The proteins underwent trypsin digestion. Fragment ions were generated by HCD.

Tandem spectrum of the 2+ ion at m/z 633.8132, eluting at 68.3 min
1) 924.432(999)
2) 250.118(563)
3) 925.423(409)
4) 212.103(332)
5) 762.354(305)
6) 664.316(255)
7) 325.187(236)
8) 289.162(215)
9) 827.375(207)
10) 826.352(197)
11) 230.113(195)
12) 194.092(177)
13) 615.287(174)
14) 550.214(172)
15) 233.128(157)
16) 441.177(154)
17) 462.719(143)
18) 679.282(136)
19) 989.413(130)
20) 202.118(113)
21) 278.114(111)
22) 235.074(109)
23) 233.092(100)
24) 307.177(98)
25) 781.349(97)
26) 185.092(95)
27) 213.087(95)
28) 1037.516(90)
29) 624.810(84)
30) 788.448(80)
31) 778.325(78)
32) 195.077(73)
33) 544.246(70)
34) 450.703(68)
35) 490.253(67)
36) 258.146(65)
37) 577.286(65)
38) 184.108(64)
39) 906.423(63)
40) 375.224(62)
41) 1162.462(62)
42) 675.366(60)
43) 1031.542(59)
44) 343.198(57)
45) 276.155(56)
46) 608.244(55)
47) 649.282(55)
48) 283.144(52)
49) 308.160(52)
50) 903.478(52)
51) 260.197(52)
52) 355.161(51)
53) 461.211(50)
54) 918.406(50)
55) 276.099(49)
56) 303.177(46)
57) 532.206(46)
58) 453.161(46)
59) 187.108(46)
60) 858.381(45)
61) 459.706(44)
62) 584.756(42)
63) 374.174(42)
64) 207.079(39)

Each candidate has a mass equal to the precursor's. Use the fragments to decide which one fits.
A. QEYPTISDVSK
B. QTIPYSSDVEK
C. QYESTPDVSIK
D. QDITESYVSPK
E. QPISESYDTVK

Answer B: QTIPYSSDVEK. Per candidate, the matched b and y ions number 0 for A, 11 for B, 1 for C, 0 for D and 0 for E.

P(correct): 0.99
Peak labels:
ion	m/z
y2	276.155
y3	375.224
y4	490.253
y5	577.286
y6	664.316
y7	827.375
y8	924.432
y8++	462.719
y9	1037.516
b2	230.113
b3	343.198
y2-H2O	258.146
y8-H2O	906.423
b2-H2O	212.103
b2-NH3	213.087
b3-H2O	325.187
a2	202.118
p-H2O++	624.810
int(YSSD)	453.161
int(PYSSD)	550.214
int(PYSSDV)	649.282
Looks chimeric with: NYYFAM[Oxidation]GDNR [z=2] - b2 278.114, y2 289.162, b3 441.177, y4 461.211, y5 608.244, y6 679.282, y7 826.352, y8 989.413